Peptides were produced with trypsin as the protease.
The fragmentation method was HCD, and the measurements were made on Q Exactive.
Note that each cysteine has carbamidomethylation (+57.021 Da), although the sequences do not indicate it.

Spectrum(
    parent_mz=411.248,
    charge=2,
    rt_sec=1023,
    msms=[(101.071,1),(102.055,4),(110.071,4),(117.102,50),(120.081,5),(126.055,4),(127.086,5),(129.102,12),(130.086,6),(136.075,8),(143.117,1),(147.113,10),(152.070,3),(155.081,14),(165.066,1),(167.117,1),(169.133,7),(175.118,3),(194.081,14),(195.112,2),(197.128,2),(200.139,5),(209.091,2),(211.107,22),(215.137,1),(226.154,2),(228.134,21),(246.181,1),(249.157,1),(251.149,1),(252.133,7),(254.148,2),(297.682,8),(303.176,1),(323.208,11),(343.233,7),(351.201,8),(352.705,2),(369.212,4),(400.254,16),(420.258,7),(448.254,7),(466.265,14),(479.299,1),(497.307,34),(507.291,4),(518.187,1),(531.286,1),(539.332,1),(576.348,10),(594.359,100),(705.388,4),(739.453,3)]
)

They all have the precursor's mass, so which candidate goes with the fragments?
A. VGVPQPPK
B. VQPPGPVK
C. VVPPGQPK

B, that is, VQPPGPVK.

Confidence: secure, 99%
Fragment assignments:
  101.071 immonium Q
  127.086 int PG-CO
  129.102 y1-H2O
  130.086 y1-NH3
  147.113 y1
  155.081 int PG
  167.117 int PP-CO
  169.133 int PV-CO
  195.112 int PP
  197.128 int PV
  200.139 a2
  211.107 b2-NH3
  228.134 b2
  246.181 y2
  249.157 y5^2
  252.133 int PPG
  254.148 int GPV
  297.682 y6^2
  343.233 y3
  351.201 int PGPV
  400.254 y4
  448.254 int PPGPV
  497.307 y5
  594.359 y6
  705.388 y7-NH3